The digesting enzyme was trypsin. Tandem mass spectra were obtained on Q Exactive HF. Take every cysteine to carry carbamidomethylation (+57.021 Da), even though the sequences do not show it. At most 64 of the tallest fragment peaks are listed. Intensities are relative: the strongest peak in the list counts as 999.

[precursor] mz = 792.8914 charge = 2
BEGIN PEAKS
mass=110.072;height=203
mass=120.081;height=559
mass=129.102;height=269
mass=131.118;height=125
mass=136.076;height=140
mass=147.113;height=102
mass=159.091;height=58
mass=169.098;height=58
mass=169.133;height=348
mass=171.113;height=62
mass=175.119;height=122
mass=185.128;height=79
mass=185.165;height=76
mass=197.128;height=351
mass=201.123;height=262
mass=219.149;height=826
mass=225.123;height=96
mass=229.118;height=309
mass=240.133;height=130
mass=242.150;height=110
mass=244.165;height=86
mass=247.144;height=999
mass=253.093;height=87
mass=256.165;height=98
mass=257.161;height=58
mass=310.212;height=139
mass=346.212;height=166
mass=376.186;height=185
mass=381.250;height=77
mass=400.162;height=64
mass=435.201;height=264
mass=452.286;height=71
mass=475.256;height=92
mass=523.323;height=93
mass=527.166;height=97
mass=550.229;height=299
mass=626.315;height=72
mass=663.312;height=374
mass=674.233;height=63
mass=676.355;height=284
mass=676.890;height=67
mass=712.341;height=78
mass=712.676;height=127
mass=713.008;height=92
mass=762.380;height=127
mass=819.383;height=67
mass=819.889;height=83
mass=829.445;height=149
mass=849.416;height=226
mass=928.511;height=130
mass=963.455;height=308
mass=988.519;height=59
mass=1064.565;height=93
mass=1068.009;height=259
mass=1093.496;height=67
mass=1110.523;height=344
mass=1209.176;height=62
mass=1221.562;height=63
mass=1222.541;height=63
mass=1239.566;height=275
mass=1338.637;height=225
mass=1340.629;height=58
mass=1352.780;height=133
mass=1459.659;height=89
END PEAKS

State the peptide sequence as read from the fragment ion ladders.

Precursor at m/z 792.8914 and 2+, hence neutral mass 1583.768 Da.

Reading the y ions from the C-terminus, with water plus a proton (19.018) as the start:
y1 147.113: +128.095 = K
y3 435.201: +288.088 = a gap, perhaps C(+57.02) + Q
y4 550.229: +115.028 = D
y5 663.312: +113.083 = L/I
y6 762.380: +99.068 = V
y7 849.416: +87.036 = S
y8 963.455: +114.039 = N
y9 1110.523: +147.068 = F
y10 1239.566: +129.043 = E
y11 1338.637: +99.071 = V
Delta (MH+ - last y): 246.14 = a gap, perhaps F + V

b series (read from the N-terminus; start 1.007, a proton):
b2 247.144: +246.137 = a gap, perhaps F + V
b3 346.212: +99.068 = V
b4 475.256: +129.044 = E

These steps get as far as <gap 246.137>VEFNSVLD<gap 288.088>K, leaving the gaps open. Any L could be I.

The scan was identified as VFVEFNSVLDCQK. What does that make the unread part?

246.137: VF, 246.137 by calculation
288.088: C[Carbamidomethyl]Q, 288.089 by calculation
Its calculated mass is 1583.765 Da, and the precursor gives 1583.768.

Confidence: very high
Peak identities:
imm F: 120.081
y1-H2O+: 129.102
y1+: 147.113
int. VE-CO: 201.123
a2+: 219.149
int. VE: 229.118
b2+: 247.144
y2-H2O+: 257.161
b3+: 346.212
int. FVE: 376.186
y3+: 435.201
b4+: 475.256
y4+: 550.229
y5+: 663.312
y6+: 762.380
y7+: 849.416
y8+: 963.455
y9-NH3+: 1093.496
y9+: 1110.523
y10-H2O+: 1221.562
y10-NH3+: 1222.541
y10+: 1239.566
y11+: 1338.637